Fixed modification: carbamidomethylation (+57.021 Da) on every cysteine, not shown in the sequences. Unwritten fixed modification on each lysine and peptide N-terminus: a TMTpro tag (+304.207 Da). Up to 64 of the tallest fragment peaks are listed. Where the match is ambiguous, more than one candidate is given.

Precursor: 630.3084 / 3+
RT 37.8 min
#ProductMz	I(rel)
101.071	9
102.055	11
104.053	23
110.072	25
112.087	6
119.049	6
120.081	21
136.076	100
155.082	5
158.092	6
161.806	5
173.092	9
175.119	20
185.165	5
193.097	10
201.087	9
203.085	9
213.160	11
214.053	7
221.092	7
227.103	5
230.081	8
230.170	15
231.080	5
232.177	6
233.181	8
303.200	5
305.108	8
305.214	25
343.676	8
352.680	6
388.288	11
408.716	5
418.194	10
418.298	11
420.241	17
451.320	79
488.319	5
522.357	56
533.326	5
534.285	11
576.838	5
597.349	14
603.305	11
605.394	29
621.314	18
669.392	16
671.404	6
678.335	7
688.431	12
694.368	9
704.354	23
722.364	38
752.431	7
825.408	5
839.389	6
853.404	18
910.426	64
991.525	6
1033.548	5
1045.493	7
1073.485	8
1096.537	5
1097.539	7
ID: DNSTMGYM[+15.9949]M[+15.9949]AK
Conf.: confident, 99%
PTMs: oxidation on M8 and oxidation on M9
Chemical formula: C66[13C]14H131N15[15N]4O26S3
Matched intensity: 62%
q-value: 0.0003
Observed mass: 1887.903 Da
Residues the ladder does not order: none
Matched peaks: immonium M (104.053) | immonium Y (136.076) | GY-CO internal (193.097) | GY internal (221.092) | tag ion (305.214) | y4^2+ (408.716) | b1 (420.241) | y1 (451.320) | y2 (522.357) | b2 (534.285) | b3-H2O (603.305) | y3-CH4SO (605.394) | b3 (621.314) | y3 (669.392) | a4 (694.368) | b4-H2O (704.354) | b4 (722.364) | y4-CH4SO (752.431) | a5 (825.408) | b5 (853.404) | b6 (910.426) | a7 (1045.493) | b7 (1073.485)

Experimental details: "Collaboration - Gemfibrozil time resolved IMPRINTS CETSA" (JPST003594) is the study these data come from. Sampled organism(s): Homo sapiens. Sample conditions: strain: PC3; fraction: 12. Peptides were produced with trypsin as the protease. Measured on Q Exactive (HCD).